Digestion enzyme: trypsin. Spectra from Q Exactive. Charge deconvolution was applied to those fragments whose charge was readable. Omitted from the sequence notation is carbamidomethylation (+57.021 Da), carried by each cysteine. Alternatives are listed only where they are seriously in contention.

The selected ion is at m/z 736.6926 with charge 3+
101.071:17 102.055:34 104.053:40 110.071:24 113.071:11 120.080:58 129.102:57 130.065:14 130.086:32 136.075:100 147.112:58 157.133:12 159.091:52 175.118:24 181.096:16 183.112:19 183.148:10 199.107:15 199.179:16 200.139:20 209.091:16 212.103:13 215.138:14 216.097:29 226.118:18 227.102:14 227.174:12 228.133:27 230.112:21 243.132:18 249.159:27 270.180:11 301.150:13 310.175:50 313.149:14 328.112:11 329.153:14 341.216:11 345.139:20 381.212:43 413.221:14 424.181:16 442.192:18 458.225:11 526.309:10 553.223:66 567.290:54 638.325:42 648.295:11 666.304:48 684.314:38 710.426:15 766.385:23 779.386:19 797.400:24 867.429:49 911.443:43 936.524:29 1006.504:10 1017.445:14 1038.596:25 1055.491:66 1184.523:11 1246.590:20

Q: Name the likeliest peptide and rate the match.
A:
  EPSQELLNLEGMTQAWAYK - very strong, 99%

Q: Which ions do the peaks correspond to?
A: 101.071 = Q immonium; 102.055 = a1; 104.053 = M immonium; 129.102 = y1-H2O; 130.086 = y1-NH3; 136.075 = Y immonium; 147.112 = y1; 159.091 = W immonium; 199.107 = a2; 199.179 = internal LL-CO; 200.139 = internal LN-CO; 209.091 = b2-H2O; 212.103 = internal TQ-H2O; 215.138 = internal EL-CO; 216.097 = internal SQ; 227.102 = b2; 227.174 = internal LL; 228.133 = internal LN; 230.112 = internal TQ; 243.132 = internal EL; 301.150 = internal TQA; 310.175 = y2; 313.149 = internal PSQ; 341.216 = internal LLN; 345.139 = internal SQE; 381.212 = y3; 424.181 = b4-H2O; 442.192 = b4; 458.225 = internal SQEL; 553.223 = b5-H2O; 567.290 = y4; 638.325 = y5; 666.304 = b6-H2O; 684.314 = b6; 766.385 = y6; 779.386 = b7-H2O; 797.400 = b7; 867.429 = y7; 911.443 = b8; 1055.491 = y9

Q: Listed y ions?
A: y1, y2, y3, y4, y5, y6, y7 and y9.

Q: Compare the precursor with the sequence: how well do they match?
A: The error is -0.4 ppm relative to the theoretical m/z of 736.6929.